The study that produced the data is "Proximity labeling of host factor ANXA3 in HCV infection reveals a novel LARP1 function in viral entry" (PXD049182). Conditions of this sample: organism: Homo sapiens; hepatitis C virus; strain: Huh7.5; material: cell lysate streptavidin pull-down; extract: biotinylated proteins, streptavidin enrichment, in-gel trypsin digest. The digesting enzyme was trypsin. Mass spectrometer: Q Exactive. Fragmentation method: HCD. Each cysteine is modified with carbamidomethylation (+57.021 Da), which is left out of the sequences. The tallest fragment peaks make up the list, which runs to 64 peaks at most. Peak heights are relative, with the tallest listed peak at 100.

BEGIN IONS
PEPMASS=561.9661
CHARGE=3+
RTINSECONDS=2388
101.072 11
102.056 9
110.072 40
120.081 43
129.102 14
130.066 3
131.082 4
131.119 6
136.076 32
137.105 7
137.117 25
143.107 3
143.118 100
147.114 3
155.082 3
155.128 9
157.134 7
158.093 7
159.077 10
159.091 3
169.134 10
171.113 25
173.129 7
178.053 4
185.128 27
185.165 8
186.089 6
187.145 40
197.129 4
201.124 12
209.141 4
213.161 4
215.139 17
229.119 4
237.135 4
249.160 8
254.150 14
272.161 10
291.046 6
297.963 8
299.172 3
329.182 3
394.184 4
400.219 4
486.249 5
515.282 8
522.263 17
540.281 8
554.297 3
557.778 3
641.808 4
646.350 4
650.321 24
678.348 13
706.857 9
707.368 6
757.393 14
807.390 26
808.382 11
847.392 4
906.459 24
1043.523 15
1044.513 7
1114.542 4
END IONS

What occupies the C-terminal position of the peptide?
Arginine, i.e. R.

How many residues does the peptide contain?
Its length is 16 residues.

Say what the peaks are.
- 102.056: immonium E
- 110.072: immonium H
- 136.076: immonium Y
- 143.118: a2+
- 158.093: int. NA-CO
- 171.113: b2+
- 185.128: y1+
- 186.089: int. NA
- 187.145: int. IT-CO
- 197.129: int. IT-H2O
- 201.124: int. VE-CO
- 209.141: int. HV-CO
- 215.139: int. IT
- 229.119: int. VE
- 237.135: int. HV
- 254.150: b3-H2O+
- 272.161: b3+
- 299.172: int. INA
- 329.182: int. TIN
- 394.184: int. NAAH
- 400.219: int. TINA
- 515.282: y5+
- 522.263: y9++
- 557.778: y10++
- 641.808: y12-NH3++
- 650.321: y12++
- 678.348: y6+
- 706.857: y13++
- 757.393: y14++
- 807.390: y7+
- 906.459: y8+
- 1043.523: y9+
- 1114.542: y10+

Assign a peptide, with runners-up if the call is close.
* GITINAAHVEYSTAAR(+10.01), 0.90

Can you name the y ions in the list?
y1, y5, y6, y7, y8, y9, y10, y12, y13 and y14.

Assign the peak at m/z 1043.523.
You are looking at y9+ at m/z 1043.523, which corresponds to the last 9 residues (HVEYSTAAR), charge 1+.